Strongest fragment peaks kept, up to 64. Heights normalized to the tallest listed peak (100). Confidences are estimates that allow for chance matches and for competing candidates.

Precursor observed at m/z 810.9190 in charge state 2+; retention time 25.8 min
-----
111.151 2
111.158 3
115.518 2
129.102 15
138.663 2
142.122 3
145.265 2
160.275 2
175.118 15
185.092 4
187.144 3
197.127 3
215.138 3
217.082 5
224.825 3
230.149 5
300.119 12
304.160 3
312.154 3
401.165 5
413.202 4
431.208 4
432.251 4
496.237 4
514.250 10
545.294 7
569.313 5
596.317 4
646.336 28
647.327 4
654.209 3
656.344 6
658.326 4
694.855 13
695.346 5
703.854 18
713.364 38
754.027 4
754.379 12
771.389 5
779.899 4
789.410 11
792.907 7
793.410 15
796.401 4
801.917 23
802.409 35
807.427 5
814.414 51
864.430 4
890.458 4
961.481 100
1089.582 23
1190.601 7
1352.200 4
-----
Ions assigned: y1 = 175.118, y2 = 304.160, y3 = 432.251, y4 = 569.313, y5 = 656.344, y6 = 713.364, y7 = 814.414, y8 = 961.481, y9 = 1089.582, y9^2+ = 545.294, y11^2+ = 646.336, y12^2+ = 703.854, y13^2+ = 754.379, b2 = 215.138, b4 = 431.208, b7 = 807.427, y6-H2O = 695.346, y7-H2O = 796.401, y12-H2O^2+ = 694.855, b2-H2O = 197.127, b3-H2O = 312.154, b4-H2O = 413.202, b5-H2O = 514.250, b7-H2O = 789.410, b8-H2O = 890.458, a2 = 187.144, precursor-H2O^2+ = 801.917, precursor-NH3^2+ = 802.409, int(TD) = 217.082, int(TK) = 230.149
Suggested sequence: LTDTTKFTGSHKER (near certain, 99%)
Mods: none
Cleavages seen: 13 of 13
Protein's organism: Homo sapiens
Observed mass: 1619.823 Da

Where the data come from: Species: Homo sapiens. For digestion, trypsin was used. Which fragmentation method? HCD.